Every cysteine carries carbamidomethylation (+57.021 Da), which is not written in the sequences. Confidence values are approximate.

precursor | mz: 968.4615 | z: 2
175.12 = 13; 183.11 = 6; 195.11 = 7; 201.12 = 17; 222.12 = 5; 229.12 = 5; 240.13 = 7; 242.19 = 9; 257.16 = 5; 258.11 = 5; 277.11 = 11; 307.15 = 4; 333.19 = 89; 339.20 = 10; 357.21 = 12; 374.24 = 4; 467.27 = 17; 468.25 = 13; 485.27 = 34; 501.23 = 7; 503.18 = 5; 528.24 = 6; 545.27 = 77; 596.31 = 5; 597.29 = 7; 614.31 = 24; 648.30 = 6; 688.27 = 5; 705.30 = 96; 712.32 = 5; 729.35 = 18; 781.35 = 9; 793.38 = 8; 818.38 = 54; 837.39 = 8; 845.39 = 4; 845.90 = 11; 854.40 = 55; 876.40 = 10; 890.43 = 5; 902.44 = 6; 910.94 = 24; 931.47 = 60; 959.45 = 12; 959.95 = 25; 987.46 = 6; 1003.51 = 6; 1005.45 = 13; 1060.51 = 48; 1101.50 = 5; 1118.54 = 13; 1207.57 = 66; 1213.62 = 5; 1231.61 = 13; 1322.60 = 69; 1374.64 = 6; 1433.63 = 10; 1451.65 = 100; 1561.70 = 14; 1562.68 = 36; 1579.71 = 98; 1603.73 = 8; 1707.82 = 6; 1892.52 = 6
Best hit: N[Deamidated]LKQEDFELLCPDGTR [high, 99%]
Mods: deamidation on N1
Monoisotopic mass: 1934.9044 Da
Bonds covered: 13 of 15
Annotated peaks:
y1 175.12
a2 201.12
b2 229.12
LK internal 242.19
KQ internal 257.16
y3 333.19
b3-H2O 339.20
b3 357.21
b4-H2O 467.27
b4-NH3 468.25
b4 485.27
KQED internal 501.23
y5-NH3 528.24
y5 545.27
b5-H2O 596.31
b5-NH3 597.29
b5 614.31
y6-NH3 688.27
y6 705.30
b6-NH3 712.32
b6 729.35
y13-H2O²⁺ 781.35
y7 818.38
y14-H2O²⁺ 845.39
y14-NH3²⁺ 845.90
y14²⁺ 854.40
b7 876.40
y15-NH3²⁺ 902.44
y15²⁺ 910.94
y8 931.47
parent-H2O²⁺ 959.45
parent-NH3²⁺ 959.95
b8 1005.45
y9 1060.51
b9-NH3 1101.50
b9 1118.54
y10 1207.57
b10-H2O 1213.62
b10 1231.61
y11 1322.60
b11-NH3 1374.64
y12-H2O 1433.63
y12 1451.65
y13-H2O 1561.70
y13-NH3 1562.68
y13 1579.71
b13 1603.73
y14 1707.82

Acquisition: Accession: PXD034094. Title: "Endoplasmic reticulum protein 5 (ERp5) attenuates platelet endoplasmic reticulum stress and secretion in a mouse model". The sample comes from Mus musculus. Experimental condition: genotype: wild type; material: platelet releasate; treatment: thrombin 0.5 U/ml; time: 5 min; sex: male. Peptides were generated by digestion with trypsin. Note that the data were acquired on Q Exactive HF with HCD fragmentation.